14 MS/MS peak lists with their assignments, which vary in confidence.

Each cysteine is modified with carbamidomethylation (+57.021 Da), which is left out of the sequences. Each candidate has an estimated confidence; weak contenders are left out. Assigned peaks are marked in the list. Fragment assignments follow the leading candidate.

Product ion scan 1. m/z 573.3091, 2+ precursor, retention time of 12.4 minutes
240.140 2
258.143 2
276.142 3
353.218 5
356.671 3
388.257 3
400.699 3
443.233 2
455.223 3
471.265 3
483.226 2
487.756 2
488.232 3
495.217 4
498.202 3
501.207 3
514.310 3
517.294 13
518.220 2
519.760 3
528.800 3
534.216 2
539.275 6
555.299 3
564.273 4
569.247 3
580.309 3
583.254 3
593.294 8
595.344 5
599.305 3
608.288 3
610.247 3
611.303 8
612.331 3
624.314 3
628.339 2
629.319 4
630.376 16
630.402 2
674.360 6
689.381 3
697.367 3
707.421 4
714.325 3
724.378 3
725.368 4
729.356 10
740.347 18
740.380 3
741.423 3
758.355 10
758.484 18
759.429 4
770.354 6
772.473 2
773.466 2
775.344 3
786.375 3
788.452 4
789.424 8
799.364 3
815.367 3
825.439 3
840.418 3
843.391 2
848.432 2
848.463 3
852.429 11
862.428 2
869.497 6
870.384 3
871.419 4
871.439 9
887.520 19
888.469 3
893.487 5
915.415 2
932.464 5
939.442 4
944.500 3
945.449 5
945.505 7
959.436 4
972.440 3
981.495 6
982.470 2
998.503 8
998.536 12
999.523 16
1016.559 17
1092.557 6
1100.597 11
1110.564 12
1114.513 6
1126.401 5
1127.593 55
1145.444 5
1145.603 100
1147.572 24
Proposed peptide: unassigned

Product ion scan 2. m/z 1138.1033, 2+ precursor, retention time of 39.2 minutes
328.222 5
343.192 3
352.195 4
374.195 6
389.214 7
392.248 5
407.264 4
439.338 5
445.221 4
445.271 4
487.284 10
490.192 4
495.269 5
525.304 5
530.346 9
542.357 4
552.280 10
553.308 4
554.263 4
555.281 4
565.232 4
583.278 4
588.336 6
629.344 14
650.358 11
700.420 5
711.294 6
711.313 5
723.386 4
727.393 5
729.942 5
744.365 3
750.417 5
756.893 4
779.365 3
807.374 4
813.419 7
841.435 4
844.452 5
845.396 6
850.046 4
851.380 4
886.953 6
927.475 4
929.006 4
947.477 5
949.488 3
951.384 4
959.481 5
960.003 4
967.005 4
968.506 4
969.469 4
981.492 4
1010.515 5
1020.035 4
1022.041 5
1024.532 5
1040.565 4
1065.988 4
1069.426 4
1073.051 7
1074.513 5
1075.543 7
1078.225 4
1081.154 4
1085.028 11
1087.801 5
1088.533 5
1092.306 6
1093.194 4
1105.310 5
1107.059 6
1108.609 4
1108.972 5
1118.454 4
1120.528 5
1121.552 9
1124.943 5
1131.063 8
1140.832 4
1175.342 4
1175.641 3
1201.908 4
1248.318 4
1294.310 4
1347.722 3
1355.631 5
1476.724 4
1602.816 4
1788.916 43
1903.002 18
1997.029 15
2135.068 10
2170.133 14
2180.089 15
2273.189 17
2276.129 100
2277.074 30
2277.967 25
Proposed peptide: unassigned

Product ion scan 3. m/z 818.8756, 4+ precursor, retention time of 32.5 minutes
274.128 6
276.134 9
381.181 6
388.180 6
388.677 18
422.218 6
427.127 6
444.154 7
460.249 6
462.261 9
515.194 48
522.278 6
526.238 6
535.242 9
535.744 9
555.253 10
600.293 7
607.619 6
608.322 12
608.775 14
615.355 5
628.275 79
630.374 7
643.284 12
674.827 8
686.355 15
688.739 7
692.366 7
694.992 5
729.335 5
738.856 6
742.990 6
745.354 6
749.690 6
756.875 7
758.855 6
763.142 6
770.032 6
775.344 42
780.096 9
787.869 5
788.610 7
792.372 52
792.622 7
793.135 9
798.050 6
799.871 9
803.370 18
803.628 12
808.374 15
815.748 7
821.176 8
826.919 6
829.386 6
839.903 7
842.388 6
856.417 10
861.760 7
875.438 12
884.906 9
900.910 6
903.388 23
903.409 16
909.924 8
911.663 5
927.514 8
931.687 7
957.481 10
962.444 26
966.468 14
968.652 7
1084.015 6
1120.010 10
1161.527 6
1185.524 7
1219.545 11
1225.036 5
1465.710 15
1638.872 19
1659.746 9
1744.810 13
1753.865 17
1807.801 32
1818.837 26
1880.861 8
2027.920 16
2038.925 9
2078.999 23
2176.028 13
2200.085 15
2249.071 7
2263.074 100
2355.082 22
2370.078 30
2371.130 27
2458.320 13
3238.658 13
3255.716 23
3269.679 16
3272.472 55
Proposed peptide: unidentified

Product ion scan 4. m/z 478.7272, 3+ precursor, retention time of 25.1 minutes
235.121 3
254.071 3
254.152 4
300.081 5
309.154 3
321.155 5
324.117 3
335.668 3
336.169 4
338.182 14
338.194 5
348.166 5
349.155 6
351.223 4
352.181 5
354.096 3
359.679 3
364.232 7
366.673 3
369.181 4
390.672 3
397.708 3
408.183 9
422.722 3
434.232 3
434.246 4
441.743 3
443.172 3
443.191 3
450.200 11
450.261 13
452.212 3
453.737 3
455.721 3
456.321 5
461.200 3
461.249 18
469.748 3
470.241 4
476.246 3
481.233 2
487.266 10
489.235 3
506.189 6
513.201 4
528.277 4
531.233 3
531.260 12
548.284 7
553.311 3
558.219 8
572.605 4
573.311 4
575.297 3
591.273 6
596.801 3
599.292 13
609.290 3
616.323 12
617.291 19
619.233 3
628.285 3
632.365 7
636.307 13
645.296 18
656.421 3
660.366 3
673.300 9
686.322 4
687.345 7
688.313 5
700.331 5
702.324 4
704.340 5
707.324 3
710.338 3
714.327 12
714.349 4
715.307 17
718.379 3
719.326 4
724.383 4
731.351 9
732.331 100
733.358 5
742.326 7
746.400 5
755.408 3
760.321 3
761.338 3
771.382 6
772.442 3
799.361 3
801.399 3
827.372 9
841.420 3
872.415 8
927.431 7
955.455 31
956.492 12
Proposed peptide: no peptide assigned

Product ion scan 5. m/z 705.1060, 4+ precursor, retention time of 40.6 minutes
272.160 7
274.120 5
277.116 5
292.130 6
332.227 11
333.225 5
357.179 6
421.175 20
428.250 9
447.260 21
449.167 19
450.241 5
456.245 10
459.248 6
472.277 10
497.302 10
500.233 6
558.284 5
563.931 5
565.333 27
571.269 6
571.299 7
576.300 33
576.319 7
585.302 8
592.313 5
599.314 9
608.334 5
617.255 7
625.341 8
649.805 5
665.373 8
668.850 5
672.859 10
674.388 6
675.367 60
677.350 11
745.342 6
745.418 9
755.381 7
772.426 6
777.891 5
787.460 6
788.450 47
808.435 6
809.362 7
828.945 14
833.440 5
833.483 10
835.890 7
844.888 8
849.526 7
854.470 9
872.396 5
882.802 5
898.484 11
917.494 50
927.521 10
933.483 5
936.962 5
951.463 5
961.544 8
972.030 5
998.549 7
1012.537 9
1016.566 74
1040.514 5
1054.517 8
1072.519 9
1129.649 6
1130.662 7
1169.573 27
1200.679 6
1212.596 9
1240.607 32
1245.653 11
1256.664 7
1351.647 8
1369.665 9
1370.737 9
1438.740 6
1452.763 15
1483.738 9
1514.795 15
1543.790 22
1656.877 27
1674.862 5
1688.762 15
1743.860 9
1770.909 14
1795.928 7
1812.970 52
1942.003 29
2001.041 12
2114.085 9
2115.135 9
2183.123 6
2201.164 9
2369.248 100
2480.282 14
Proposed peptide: none found

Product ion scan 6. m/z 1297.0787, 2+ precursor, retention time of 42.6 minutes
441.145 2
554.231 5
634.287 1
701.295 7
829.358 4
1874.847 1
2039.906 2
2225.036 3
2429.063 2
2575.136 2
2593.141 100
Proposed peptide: unidentified

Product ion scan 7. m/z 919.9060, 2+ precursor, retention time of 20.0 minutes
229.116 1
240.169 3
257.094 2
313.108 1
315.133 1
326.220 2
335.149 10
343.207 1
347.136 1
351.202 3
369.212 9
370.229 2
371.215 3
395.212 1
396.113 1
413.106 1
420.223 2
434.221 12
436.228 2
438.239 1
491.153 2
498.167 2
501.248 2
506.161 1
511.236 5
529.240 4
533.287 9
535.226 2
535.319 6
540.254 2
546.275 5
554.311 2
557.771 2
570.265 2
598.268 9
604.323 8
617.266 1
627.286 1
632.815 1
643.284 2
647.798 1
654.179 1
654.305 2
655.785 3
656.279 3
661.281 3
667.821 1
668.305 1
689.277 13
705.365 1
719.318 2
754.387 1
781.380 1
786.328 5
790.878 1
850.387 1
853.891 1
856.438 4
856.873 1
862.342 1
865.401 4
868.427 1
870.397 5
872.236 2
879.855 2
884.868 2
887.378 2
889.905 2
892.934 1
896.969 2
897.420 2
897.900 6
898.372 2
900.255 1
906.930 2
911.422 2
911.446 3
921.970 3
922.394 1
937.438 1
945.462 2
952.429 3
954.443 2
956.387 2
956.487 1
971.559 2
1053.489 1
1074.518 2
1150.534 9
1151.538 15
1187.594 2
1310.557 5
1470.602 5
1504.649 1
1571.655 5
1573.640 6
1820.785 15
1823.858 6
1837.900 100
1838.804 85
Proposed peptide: unknown

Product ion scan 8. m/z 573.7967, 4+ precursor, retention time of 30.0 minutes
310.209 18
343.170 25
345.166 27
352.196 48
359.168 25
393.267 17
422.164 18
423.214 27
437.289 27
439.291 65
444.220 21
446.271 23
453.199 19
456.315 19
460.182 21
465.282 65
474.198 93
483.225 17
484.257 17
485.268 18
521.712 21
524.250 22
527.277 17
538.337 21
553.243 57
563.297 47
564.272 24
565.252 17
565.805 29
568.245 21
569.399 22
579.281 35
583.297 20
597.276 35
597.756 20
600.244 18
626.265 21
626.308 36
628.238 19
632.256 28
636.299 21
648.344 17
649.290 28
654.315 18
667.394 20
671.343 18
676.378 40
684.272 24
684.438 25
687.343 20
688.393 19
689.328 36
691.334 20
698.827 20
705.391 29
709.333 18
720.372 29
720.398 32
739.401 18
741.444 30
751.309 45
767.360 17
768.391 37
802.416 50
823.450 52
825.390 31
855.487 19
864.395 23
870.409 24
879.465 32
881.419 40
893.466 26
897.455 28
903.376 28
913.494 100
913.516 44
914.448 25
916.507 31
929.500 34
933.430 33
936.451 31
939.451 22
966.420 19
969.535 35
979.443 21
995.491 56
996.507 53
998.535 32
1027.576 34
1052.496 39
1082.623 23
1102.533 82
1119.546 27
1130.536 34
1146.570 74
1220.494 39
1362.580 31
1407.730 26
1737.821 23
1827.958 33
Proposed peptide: unidentified

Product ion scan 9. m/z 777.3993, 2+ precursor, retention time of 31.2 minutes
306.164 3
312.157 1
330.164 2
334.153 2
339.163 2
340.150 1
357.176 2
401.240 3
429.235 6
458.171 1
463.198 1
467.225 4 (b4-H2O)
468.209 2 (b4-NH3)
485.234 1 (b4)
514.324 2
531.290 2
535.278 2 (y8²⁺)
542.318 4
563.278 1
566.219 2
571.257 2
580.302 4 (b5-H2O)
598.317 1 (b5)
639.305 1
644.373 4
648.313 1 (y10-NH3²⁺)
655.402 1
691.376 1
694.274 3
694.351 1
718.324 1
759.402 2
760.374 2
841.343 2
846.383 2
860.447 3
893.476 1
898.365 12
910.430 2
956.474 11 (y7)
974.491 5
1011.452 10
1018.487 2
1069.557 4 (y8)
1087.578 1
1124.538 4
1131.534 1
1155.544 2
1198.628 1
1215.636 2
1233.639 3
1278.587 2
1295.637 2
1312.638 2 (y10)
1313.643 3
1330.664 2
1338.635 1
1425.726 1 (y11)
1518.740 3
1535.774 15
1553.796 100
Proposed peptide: QLENLQVECHRK
Chance of being right: 0.70
Alternatives: other [0.30]

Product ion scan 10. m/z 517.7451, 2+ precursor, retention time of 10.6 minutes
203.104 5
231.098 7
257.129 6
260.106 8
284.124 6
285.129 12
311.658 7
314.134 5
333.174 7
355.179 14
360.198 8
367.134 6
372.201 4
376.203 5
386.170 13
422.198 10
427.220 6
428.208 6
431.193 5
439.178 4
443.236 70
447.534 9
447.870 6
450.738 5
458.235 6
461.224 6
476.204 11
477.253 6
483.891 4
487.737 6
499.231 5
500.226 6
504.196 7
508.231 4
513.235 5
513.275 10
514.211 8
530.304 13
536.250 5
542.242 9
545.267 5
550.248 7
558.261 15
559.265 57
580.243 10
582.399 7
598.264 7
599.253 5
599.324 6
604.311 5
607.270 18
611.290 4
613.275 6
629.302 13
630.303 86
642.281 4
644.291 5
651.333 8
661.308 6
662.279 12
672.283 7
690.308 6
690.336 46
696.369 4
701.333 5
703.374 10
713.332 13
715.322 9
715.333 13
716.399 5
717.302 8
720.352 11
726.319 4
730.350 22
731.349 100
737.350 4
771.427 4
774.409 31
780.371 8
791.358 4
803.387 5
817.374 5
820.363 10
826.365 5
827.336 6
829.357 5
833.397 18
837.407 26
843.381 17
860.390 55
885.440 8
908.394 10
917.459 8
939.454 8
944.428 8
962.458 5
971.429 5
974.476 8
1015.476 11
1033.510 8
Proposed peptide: unassigned

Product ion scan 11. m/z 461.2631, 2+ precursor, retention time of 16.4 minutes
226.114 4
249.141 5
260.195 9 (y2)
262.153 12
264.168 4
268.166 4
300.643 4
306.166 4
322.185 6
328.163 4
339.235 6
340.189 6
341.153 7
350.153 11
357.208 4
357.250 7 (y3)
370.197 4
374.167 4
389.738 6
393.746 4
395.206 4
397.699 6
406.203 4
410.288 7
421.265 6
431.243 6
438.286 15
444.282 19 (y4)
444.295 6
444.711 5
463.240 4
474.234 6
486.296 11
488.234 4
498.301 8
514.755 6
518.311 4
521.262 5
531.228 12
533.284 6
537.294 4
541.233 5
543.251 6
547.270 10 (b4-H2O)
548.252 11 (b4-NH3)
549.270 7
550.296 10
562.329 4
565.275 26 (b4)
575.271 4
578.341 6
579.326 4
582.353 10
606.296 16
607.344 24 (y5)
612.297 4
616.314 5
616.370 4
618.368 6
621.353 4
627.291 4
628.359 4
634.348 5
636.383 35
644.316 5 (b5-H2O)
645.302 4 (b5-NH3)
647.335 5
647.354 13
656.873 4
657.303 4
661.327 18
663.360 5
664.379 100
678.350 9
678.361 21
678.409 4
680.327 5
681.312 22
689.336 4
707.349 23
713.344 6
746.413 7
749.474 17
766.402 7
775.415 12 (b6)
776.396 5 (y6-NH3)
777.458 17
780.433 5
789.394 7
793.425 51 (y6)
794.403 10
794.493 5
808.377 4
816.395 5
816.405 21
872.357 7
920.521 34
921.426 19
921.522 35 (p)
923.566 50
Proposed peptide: KWYSPIK
Chance of being right: 0.95

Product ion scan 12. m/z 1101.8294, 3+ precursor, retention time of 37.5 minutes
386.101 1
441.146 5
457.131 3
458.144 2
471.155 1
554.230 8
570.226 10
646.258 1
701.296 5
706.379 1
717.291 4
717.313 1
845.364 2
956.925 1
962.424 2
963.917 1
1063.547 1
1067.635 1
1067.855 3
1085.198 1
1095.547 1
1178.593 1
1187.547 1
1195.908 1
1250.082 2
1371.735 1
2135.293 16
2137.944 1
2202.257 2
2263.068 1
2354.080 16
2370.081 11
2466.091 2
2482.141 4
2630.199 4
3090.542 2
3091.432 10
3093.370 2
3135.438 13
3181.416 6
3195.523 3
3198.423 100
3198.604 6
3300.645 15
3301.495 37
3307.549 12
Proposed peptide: no confident match

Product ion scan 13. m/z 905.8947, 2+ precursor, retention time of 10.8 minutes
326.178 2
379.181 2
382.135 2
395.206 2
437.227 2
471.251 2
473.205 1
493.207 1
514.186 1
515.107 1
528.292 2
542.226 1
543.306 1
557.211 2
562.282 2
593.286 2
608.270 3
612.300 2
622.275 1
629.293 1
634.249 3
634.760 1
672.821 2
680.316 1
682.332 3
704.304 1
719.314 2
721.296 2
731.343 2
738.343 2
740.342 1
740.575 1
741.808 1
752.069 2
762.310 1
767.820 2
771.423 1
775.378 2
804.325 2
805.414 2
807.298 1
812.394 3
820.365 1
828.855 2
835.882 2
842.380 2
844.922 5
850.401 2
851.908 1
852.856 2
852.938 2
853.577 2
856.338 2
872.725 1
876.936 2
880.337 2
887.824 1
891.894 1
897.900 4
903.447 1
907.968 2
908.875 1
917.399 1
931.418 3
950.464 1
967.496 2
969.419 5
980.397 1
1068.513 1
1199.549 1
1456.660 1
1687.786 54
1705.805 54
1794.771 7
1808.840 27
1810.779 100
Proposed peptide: no confident match

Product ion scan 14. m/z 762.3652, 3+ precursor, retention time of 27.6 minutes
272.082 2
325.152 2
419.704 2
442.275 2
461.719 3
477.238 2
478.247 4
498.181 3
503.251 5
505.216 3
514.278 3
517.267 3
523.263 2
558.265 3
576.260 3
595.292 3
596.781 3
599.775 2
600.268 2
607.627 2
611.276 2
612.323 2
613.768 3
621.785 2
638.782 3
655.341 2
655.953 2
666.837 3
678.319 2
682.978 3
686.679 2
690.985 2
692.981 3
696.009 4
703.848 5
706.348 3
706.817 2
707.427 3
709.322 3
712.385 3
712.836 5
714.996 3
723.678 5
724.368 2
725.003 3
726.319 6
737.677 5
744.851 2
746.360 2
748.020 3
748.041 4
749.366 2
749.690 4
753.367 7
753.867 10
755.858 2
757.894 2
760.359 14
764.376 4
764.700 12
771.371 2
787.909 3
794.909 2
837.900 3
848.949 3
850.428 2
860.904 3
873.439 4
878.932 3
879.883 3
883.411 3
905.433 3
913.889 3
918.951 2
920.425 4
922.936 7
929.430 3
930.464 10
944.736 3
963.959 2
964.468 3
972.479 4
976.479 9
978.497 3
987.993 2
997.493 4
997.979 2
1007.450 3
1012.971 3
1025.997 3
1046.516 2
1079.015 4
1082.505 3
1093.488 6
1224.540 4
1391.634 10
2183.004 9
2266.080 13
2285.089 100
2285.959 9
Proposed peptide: no reliable match

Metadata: The specimen is from Mus musculus. Sample details: material: bone marrow myeloma cells; treatment: immunoprecipitation with anti-YBX1 antibody; extract: YBX1 immunoprecipitate, in-gel trypsin digest. The digesting enzyme was trypsin. MS/MS on Q Exactive HF, fragmentation by CID.